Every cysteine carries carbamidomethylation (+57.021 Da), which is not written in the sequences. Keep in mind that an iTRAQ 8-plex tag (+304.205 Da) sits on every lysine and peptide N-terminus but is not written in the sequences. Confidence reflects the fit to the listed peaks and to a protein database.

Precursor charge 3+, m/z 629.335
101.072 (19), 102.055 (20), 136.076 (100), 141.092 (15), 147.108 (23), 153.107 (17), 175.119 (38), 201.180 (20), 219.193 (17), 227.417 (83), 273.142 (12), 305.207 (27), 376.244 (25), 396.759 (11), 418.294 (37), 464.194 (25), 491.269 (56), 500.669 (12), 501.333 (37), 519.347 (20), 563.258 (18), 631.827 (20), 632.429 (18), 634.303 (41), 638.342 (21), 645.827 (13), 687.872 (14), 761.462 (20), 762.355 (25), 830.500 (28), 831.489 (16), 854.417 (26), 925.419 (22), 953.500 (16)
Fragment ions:
mz,ion
136.08,immonium Y
634.30,y5
175.12,y1
501.33,b2-H2O
418.29,b1
830.50,b5-H2O
762.36,y6
464.19,y3
925.42,y7
761.46,b4
102.06,immonium E
519.35,b2
101.07,immonium Q
563.26,y4
632.43,b3
Sequence: LTLESLYQAVCER, firm, 99%
Mods: only the fixed ones; Share of listed intensity explained: 51%; Cleavages seen: 10 of 12; Neutral mass: 1884.983 Da

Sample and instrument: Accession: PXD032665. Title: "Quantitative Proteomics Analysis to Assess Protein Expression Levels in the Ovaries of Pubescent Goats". Sample source (organism): Capra hircus. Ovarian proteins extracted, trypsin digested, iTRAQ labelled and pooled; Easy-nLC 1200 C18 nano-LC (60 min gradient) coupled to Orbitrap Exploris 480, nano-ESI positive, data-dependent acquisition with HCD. The protein sample was treated with trypsin for digestion.